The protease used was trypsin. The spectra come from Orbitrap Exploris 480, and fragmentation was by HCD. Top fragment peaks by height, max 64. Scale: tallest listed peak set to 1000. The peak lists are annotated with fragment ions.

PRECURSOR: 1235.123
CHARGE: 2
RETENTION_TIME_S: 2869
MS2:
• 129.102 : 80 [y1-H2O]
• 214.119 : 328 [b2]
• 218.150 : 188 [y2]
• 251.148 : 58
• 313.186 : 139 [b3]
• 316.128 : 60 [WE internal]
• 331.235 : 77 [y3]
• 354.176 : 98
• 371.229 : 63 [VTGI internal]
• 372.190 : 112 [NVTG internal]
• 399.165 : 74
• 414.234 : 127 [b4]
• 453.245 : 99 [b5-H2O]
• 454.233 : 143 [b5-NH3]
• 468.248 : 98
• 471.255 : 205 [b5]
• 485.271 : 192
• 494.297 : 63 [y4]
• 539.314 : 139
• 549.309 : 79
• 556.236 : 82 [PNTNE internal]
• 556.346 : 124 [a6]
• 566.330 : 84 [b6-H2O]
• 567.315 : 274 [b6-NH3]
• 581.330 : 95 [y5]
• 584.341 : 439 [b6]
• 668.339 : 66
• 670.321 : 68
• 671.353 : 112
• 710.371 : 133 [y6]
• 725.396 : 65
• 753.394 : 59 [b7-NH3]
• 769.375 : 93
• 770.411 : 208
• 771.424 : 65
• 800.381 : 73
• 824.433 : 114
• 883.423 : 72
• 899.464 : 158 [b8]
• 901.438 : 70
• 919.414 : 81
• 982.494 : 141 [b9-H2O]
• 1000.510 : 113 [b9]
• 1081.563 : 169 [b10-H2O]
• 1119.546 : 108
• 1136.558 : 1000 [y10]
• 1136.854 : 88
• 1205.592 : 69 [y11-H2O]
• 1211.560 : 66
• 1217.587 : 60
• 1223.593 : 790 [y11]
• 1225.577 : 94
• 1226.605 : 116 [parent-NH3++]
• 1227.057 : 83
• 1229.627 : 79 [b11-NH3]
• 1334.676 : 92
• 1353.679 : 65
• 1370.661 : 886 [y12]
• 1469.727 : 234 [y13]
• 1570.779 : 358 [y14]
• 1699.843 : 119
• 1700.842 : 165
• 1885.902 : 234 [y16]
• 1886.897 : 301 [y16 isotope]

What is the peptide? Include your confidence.
VNVTGIWETVFSPNTNESYIAK (very high)

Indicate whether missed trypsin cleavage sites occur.
Missed cleavages: none.

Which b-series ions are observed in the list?
b2, b3, b4, b5, b6, b8 and b9.